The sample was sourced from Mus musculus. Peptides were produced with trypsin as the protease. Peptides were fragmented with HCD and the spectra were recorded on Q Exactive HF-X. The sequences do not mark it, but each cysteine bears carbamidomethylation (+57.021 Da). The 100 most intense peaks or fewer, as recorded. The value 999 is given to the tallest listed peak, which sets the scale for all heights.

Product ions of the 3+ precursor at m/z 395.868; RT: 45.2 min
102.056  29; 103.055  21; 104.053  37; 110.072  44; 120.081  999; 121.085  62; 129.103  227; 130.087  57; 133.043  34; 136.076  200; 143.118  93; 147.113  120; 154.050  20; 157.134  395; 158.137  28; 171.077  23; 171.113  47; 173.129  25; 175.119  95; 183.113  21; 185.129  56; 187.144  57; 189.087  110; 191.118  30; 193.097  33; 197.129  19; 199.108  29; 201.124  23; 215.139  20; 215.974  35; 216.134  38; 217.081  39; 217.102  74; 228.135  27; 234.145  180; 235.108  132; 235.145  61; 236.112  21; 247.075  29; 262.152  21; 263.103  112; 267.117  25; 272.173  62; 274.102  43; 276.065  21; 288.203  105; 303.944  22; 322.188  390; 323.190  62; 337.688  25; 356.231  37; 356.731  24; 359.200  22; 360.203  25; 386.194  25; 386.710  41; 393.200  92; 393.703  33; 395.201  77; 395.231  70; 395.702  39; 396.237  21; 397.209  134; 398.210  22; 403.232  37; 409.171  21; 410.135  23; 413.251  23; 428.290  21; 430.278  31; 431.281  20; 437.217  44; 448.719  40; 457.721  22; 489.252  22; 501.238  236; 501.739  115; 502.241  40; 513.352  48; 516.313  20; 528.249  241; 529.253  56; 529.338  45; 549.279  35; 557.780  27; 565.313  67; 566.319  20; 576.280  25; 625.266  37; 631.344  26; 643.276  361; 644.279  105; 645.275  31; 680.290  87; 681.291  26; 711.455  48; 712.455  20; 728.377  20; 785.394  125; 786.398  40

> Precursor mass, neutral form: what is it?
First m/z − 1.00728, then × 3: 1184.582 Da.

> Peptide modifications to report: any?
None.

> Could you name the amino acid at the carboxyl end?
Arginine, R.

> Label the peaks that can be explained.
- 120.081: imm F
- 157.134: a2
- 322.188: y2
- 501.238: y8++
- 136.076: imm Y
- 235.108: int(DF-CO)
- 785.394: y6
- 501.739: y8++ 13C
- 263.103: int(DF)
- 189.087: int(SE-CO)
- 175.119: y1
- 393.200: y6++
- 565.313: y4
- 323.190: y2 13C
- 121.085: imm F 13C
- 185.129: b2
- 437.217: y3
- 274.102: int(SEG)
- 502.241: y8++ 13C2
- 786.398: y6 13C
- 448.719: y7-H2O++
- 217.081: int(SE)
- 393.703: y6++ 13C
- 102.056: imm E
- 158.137: a2 13C
- 557.780: y9++
- 173.129: int(IS-CO)
- 201.124: int(IS)
- 457.721: y7++
- 236.112: int(DF-CO) 13C
- 183.113: int(IS-H2O)
- 566.319: y4 13C
- 728.377: y5

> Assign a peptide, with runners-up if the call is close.
AISEGYKDFR (0.99)

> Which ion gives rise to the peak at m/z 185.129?
The ion b2 gives the peak at m/z 185.129; it corresponds to the first 2 residues (AI), charge 1+.

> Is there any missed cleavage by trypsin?
Cleavage did not occur after K7; the total is 1.